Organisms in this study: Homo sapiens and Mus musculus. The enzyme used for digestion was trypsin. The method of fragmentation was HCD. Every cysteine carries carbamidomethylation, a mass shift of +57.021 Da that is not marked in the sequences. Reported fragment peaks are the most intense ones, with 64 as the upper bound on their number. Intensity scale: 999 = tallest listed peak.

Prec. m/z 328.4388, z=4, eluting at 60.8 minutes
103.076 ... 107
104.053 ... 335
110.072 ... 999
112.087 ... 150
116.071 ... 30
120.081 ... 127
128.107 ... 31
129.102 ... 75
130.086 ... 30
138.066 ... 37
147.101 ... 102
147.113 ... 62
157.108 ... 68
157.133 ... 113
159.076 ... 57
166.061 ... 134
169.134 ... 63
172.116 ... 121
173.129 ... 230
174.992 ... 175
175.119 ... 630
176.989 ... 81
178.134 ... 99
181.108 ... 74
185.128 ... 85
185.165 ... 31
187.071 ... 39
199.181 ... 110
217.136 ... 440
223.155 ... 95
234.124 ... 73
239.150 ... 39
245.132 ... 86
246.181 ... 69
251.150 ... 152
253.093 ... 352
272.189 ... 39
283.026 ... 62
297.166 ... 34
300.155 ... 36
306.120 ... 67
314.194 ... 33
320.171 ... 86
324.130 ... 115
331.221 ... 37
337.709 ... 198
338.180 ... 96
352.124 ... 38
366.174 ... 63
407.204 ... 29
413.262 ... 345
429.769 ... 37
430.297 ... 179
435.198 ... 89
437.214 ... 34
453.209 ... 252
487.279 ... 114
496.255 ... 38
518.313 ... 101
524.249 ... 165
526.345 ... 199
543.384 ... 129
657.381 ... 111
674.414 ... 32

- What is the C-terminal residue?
  R = arginine.

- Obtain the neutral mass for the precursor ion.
  Neutral mass = 4 × (m/z − 1.00728) = 1309.726 Da.

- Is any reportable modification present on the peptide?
  The answer is no.

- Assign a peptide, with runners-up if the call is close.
  SLHDAIMIVRR
Confidence: confident

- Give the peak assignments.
  m/z 175.119: y1
m/z 331.221: y2
m/z 430.297: y3
m/z 272.189: y4 2+
m/z 674.414: y5
m/z 337.709: y5 2+
m/z 429.769: y7 2+
m/z 487.279: y8 2+
m/z 338.180: b3
m/z 453.209: b4
m/z 524.249: b5
m/z 157.108: y1-H2O
m/z 314.194: y2-NH3
m/z 413.262: y3-NH3
m/z 526.345: y4-NH3
m/z 657.381: y5-NH3
m/z 320.171: b3-H2O
m/z 435.198: b4-H2O
m/z 173.129: a2
m/z 496.255: a5
m/z 157.133: int. AI-CO
m/z 159.076: int. DA-CO
m/z 185.128: int. AI
m/z 187.071: int. DA
m/z 217.136: int. IM-CO
m/z 223.155: int. LH-CO
m/z 245.132: int. IM
m/z 251.150: int. LH
m/z 253.093: int. HD
m/z 300.155: int. DAI
m/z 324.130: int. HDA
m/z 366.174: int. LHD
m/z 437.214: int. LHDA
m/z 104.053: immonium M
m/z 110.072: immonium H
m/z 112.087: immonium R-NH3

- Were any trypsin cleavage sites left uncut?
  Missed after R10; count 1.